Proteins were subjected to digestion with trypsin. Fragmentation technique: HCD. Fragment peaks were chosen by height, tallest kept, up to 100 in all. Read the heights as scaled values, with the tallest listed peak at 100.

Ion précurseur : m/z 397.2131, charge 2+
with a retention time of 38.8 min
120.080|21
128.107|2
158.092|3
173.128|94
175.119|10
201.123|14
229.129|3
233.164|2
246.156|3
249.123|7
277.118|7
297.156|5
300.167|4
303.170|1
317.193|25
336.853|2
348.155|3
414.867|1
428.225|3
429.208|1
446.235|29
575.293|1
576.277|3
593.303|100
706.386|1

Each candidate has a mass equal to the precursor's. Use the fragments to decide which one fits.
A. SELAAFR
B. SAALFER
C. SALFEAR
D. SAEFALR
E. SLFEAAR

Answer: E
How many b and y ions does each candidate match? 2 for A, 2 for B, 3 for C, 2 for D and 8 for E.

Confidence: 0.99
Identified fragments: 120.080 (F immonium); 158.092 (y1-NH3); 173.128 (a2); 175.119 (y1); 201.123 (b2); 229.129 (y2-NH3); 246.156 (y2); 249.123 (int(FE-CO)); 277.118 (int(FE)); 297.156 (y5++); 300.167 (y3-NH3); 317.193 (y3); 348.155 (int(FEA)); 428.225 (y4-H2O); 429.208 (y4-NH3); 446.235 (y4); 575.293 (y5-H2O); 576.277 (y5-NH3); 593.303 (y5); 706.386 (y6)